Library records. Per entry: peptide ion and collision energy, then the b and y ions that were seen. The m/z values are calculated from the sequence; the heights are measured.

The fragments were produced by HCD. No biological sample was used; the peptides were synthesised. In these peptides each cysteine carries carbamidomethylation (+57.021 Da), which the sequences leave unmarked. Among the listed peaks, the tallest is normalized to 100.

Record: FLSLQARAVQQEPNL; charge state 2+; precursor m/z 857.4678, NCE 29
  MZ=132.102 | I=1 | ann=y1
  MZ=246.145 | I=18 | ann=y2
  MZ=261.160 | I=9 | ann=b2
  MZ=343.198 | I=100 | ann=y3
  MZ=348.192 | I=7 | ann=b3
  MZ=444.259 | I=1 | ann=b8++
  MZ=461.276 | I=1 | ann=b4
  MZ=472.240 | I=5 | ann=y4
  MZ=557.822 | I=2 | ann=b10++
  MZ=589.334 | I=1 | ann=b5
  MZ=600.299 | I=2 | ann=y5
  MZ=621.851 | I=3 | ann=b11++
  MZ=627.333 | I=1 | ann=y11++
  MZ=660.372 | I=1 | ann=b6
  MZ=686.373 | I=5 | ann=b12++
  MZ=728.357 | I=2 | ann=y6
  MZ=734.899 | I=1 | ann=b13++
  MZ=816.473 | I=6 | ann=b7
  MZ=827.426 | I=1 | ann=y7
  MZ=887.510 | I=5 | ann=b8
  MZ=986.578 | I=21 | ann=b9
  MZ=1054.564 | I=3 | ann=y9
  MZ=1114.637 | I=19 | ann=b10
  MZ=1125.601 | I=6 | ann=y10
  MZ=1242.695 | I=18 | ann=b11
  MZ=1253.660 | I=6 | ann=y11
  MZ=1366.744 | I=2 | ann=y12
  MZ=1371.738 | I=87 | ann=b12
  MZ=1453.776 | I=5 | ann=y13

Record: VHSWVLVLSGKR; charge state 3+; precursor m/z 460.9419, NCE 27
  MZ=175.119 | I=33 | ann=y1
  MZ=224.137 | I=7 | ann=y4++
  MZ=237.135 | I=34 | ann=b2
  MZ=280.679 | I=18 | ann=y5++
  MZ=360.235 | I=16 | ann=y3
  MZ=361.703 | I=8 | ann=b6++
  MZ=411.237 | I=8 | ann=b7++
  MZ=447.267 | I=90 | ann=y4
  MZ=510.246 | I=11 | ann=b4
  MZ=529.329 | I=12 | ann=y9++
  MZ=560.352 | I=100 | ann=y5
  MZ=572.846 | I=65 | ann=y10++
  MZ=609.314 | I=54 | ann=b5
  MZ=659.420 | I=48 | ann=y6
  MZ=722.398 | I=64 | ann=b6
  MZ=772.504 | I=20 | ann=y7
  MZ=821.467 | I=22 | ann=b7
  MZ=871.572 | I=7 | ann=y8

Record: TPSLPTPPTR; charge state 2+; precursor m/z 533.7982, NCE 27
  MZ=175.119 | I=1 | ann=y1
  MZ=199.108 | I=12 | ann=b2
  MZ=286.140 | I=11 | ann=b3
  MZ=334.690 | I=13 | ann=y6++
  MZ=373.219 | I=1 | ann=y3
  MZ=391.232 | I=2 | ann=y7++
  MZ=399.224 | I=18 | ann=b4
  MZ=434.748 | I=1 | ann=y8++
  MZ=470.272 | I=8 | ann=y4
  MZ=483.274 | I=11 | ann=y9++
  MZ=496.277 | I=1 | ann=b5
  MZ=571.320 | I=3 | ann=y5
  MZ=597.324 | I=2 | ann=b6
  MZ=668.373 | I=100 | ann=y6
  MZ=781.457 | I=5 | ann=y7
  MZ=791.430 | I=1 | ann=b8
  MZ=868.489 | I=13 | ann=y8
  MZ=892.477 | I=1 | ann=b9
  MZ=965.541 | I=1 | ann=y9

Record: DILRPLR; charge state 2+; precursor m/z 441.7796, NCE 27
  MZ=175.119 | I=26 | ann=y1
  MZ=229.118 | I=14 | ann=b2
  MZ=271.182 | I=2 | ann=y4++
  MZ=288.203 | I=1 | ann=y2
  MZ=298.182 | I=1 | ann=b5++
  MZ=327.724 | I=6 | ann=y5++
  MZ=342.202 | I=2 | ann=b3
  MZ=384.266 | I=100 | ann=y6++
  MZ=385.256 | I=22 | ann=y3
  MZ=498.303 | I=10 | ann=b4
  MZ=541.357 | I=1 | ann=y4
  MZ=654.441 | I=1 | ann=y5
  MZ=708.440 | I=14 | ann=b6

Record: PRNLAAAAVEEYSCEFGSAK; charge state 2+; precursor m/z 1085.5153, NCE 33
  MZ=147.113 | I=54 | ann=y1
  MZ=218.150 | I=22 | ann=y2
  MZ=254.161 | I=22 | ann=b2
  MZ=305.182 | I=62 | ann=y3
  MZ=362.203 | I=79 | ann=y4
  MZ=509.272 | I=87 | ann=y5
  MZ=552.325 | I=22 | ann=b5
  MZ=561.799 | I=19 | ann=b11++
  MZ=623.362 | I=20 | ann=b6
  MZ=638.314 | I=20 | ann=y6
  MZ=694.399 | I=61 | ann=b7
  MZ=765.437 | I=55 | ann=b8
  MZ=864.505 | I=54 | ann=b9
  MZ=885.377 | I=45 | ann=y8
  MZ=993.548 | I=51 | ann=b10
  MZ=1048.440 | I=22 | ann=y9
  MZ=1122.590 | I=100 | ann=b11
  MZ=1285.654 | I=44 | ann=b12
  MZ=1306.526 | I=24 | ann=y11
  MZ=1661.759 | I=18 | ann=b15

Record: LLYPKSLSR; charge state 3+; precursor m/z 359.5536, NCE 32
  MZ=175.119 | I=82 | ann=y1
  MZ=227.175 | I=7 | ann=b2
  MZ=262.151 | I=10 | ann=y2
  MZ=295.685 | I=8 | ann=y5++
  MZ=344.211 | I=63 | ann=y6++
  MZ=375.235 | I=12 | ann=y3
  MZ=425.743 | I=12 | ann=y7++
  MZ=462.267 | I=100 | ann=y4
  MZ=482.285 | I=8 | ann=y8++
  MZ=590.362 | I=66 | ann=y5
  MZ=687.415 | I=82 | ann=y6
  MZ=850.478 | I=2 | ann=y7

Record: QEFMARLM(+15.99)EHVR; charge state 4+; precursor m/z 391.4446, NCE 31
  MZ=175.119 | I=36 | ann=y1
  MZ=206.127 | I=20 | ann=y3++
  MZ=258.108 | I=2 | ann=b2
  MZ=270.648 | I=1 | ann=y4++
  MZ=274.187 | I=43 | ann=y2
  MZ=319.508 | I=1 | ann=y7+++
  MZ=343.187 | I=27 | ann=y8+++
  MZ=386.867 | I=42 | ann=y9+++
  MZ=400.708 | I=3 | ann=y6++
  MZ=411.246 | I=32 | ann=y3
  MZ=435.890 | I=11 | ann=y10+++
  MZ=478.758 | I=11 | ann=y7++
  MZ=514.277 | I=100 | ann=y8++
  MZ=540.289 | I=17 | ann=y4
  MZ=579.797 | I=67 | ann=y9++
  MZ=653.331 | I=7 | ann=y10++
  MZ=687.324 | I=6 | ann=y5
  MZ=800.408 | I=2 | ann=y6

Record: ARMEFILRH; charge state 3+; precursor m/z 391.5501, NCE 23
  MZ=156.077 | I=62 | ann=y1
  MZ=213.135 | I=8 | ann=y3++
  MZ=228.146 | I=2 | ann=b2
  MZ=244.618 | I=4 | ann=b4++
  MZ=269.677 | I=9 | ann=y4++
  MZ=312.178 | I=14 | ann=y2
  MZ=318.152 | I=4 | ann=b5++
  MZ=343.211 | I=10 | ann=y5++
  MZ=359.186 | I=5 | ann=b3
  MZ=425.262 | I=100 | ann=y3
  MZ=473.252 | I=3 | ann=y7++
  MZ=488.229 | I=46 | ann=b4
  MZ=509.287 | I=31 | ann=b8++
  MZ=538.346 | I=26 | ann=y4
  MZ=635.297 | I=87 | ann=b5
  MZ=685.414 | I=5 | ann=y5
  MZ=748.381 | I=11 | ann=b6

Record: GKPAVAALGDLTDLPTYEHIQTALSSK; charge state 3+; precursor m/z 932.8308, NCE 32
  MZ=147.113 | I=17 | ann=y1
  MZ=186.124 | I=45 | ann=b2
  MZ=234.145 | I=25 | ann=y2
  MZ=283.176 | I=7 | ann=b3
  MZ=321.177 | I=56 | ann=y3
  MZ=354.214 | I=12 | ann=b4
  MZ=424.248 | I=16 | ann=y8++
  MZ=434.261 | I=23 | ann=y4
  MZ=453.282 | I=29 | ann=b5
  MZ=492.777 | I=13 | ann=y9++
  MZ=505.298 | I=20 | ann=y5
  MZ=524.319 | I=24 | ann=b6
  MZ=557.299 | I=5 | ann=y10++
  MZ=595.356 | I=21 | ann=b7
  MZ=605.327 | I=8 | ann=b13++
  MZ=606.346 | I=26 | ann=y6
  MZ=638.830 | I=11 | ann=y11++
  MZ=689.354 | I=7 | ann=y12++
  MZ=708.440 | I=24 | ann=b8
  MZ=734.404 | I=45 | ann=y7
  MZ=737.880 | I=88 | ann=y13++
  MZ=765.462 | I=6 | ann=b9
  MZ=794.422 | I=41 | ann=y14++
  MZ=842.451 | I=4 | ann=b17++
  MZ=847.488 | I=28 | ann=y8
  MZ=851.936 | I=8 | ann=y15++
  MZ=880.489 | I=15 | ann=b10
  MZ=902.460 | I=13 | ann=y16++
  MZ=959.002 | I=13 | ann=y17++
  MZ=984.547 | I=39 | ann=y9
  MZ=993.573 | I=7 | ann=b11
  MZ=1016.515 | I=10 | ann=y18++
  MZ=1045.026 | I=40 | ann=y19++
  MZ=1101.568 | I=21 | ann=y20++
  MZ=1113.590 | I=24 | ann=y10
  MZ=1137.087 | I=13 | ann=y21++
  MZ=1146.597 | I=3 | ann=b22++
  MZ=1172.605 | I=20 | ann=y22++
  MZ=1182.116 | I=3 | ann=b23++
  MZ=1209.647 | I=20 | ann=b13
  MZ=1222.139 | I=5 | ann=y23++
  MZ=1276.653 | I=13 | ann=y11
  MZ=1306.184 | I=8 | ann=y25++
  MZ=1322.731 | I=13 | ann=b14
  MZ=1377.701 | I=13 | ann=y12
  MZ=1474.754 | I=100 | ann=y13
  MZ=1587.838 | I=10 | ann=y14
  MZ=1702.865 | I=10 | ann=y15
  MZ=1803.912 | I=8 | ann=y16
  MZ=1916.996 | I=4 | ann=y17

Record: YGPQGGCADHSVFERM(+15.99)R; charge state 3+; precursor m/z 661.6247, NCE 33
  MZ=175.119 | I=7 | ann=y1
  MZ=221.092 | I=3 | ann=b2
  MZ=318.145 | I=2 | ann=b3
  MZ=539.267 | I=41 | ann=y8++
  MZ=712.314 | I=7 | ann=y11++
  MZ=740.825 | I=18 | ann=y12++
  MZ=769.335 | I=100 | ann=y13++
  MZ=833.365 | I=27 | ann=y14++
  MZ=881.891 | I=10 | ann=y15++
  MZ=910.402 | I=6 | ann=y16++

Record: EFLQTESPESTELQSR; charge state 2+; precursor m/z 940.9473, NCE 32
  MZ=175.119 | I=4 | ann=y1
  MZ=262.151 | I=10 | ann=y2
  MZ=277.118 | I=45 | ann=b2
  MZ=390.202 | I=20 | ann=b3
  MZ=390.210 | I=20 | ann=y3
  MZ=503.294 | I=14 | ann=y4
  MZ=518.261 | I=5 | ann=b4
  MZ=523.759 | I=8 | ann=y9++
  MZ=567.275 | I=2 | ann=y10++
  MZ=619.309 | I=3 | ann=b5
  MZ=632.336 | I=8 | ann=y5
  MZ=733.384 | I=9 | ann=y6
  MZ=746.350 | I=1 | ann=y13++
  MZ=748.351 | I=1 | ann=b6
  MZ=820.416 | I=20 | ann=y7
  MZ=835.383 | I=1 | ann=b7
  MZ=932.436 | I=1 | ann=b8
  MZ=949.458 | I=6 | ann=y8
  MZ=1046.511 | I=100 | ann=y9
  MZ=1133.543 | I=77 | ann=y10
  MZ=1262.586 | I=39 | ann=y11
  MZ=1363.634 | I=59 | ann=y12
  MZ=1491.685 | I=13 | ann=b13
  MZ=1491.692 | I=13 | ann=y13
  MZ=1604.776 | I=3 | ann=y14

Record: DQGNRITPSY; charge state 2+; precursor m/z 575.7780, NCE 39
  MZ=182.081 | I=85 | ann=y1
  MZ=244.093 | I=40 | ann=b2
  MZ=269.113 | I=81 | ann=y2
  MZ=286.133 | I=9 | ann=b5++
  MZ=301.114 | I=7 | ann=b3
  MZ=366.166 | I=100 | ann=y3
  MZ=393.199 | I=5 | ann=b7++
  MZ=415.157 | I=4 | ann=b4
  MZ=467.214 | I=9 | ann=y4
  MZ=571.258 | I=91 | ann=b5
  MZ=684.342 | I=20 | ann=b6
  MZ=736.399 | I=4 | ann=y6
  MZ=785.390 | I=58 | ann=b7
  MZ=850.442 | I=6 | ann=y7
  MZ=907.463 | I=71 | ann=y8
  MZ=969.475 | I=7 | ann=b9